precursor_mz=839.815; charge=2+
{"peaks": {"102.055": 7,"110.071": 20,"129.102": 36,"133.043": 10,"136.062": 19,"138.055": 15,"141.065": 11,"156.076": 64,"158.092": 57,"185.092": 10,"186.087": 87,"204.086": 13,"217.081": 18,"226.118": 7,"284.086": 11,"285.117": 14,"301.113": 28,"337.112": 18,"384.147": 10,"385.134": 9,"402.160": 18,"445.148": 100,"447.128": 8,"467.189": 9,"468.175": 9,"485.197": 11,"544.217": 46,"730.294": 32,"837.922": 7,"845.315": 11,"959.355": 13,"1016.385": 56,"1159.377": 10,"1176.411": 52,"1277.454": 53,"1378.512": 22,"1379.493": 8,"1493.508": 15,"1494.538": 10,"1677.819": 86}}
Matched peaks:
156.076 → y1 +H
285.117 → y2 +E
445.148 → y3 +C(cam)
544.217 → y4 +V
730.294 → y5 +W
845.315 → y6 +D
959.355 → y7 +N
1016.385 → y8 +G
1176.411 → y9 +C(cam)
1277.454 → y10 +T
1378.512 → y11 +T
1493.508 → y12 +D
186.087 → b2 +NA
301.113 → b3 +D
402.160 → b4 +T
1159.377 → y9-NH3
284.086 → b3-NH3
384.147 → b4-H2O
385.134 → b4-NH3
485.197 → b5-H2O
158.092 → a2
217.081 → int. DT
447.128 → int. C(cam)GND
102.055 → immonium E
110.071 → immonium H
133.043 → immonium C(cam)
Possible sequences:
1) NADTTC(cam)GNDWVC(cam)EH (confidence 0.99)
Modified residues: carbamidomethylation on C6 and carbamidomethylation on C12
Molecular formula: C66H95N21O27S2
Intensity explained: 75%
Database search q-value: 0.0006
Precursor neutral mass: 1677.615 Da

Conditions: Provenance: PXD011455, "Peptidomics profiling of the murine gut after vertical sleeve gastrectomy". Source organism: Mus musculus. Experimental condition: extract: 80% acetonitrile supernatant, HLB solid phase extraction, reduced and alkylated peptides. No digest: the peptides were measured without adding a protease. The instrument used was Q Exactive.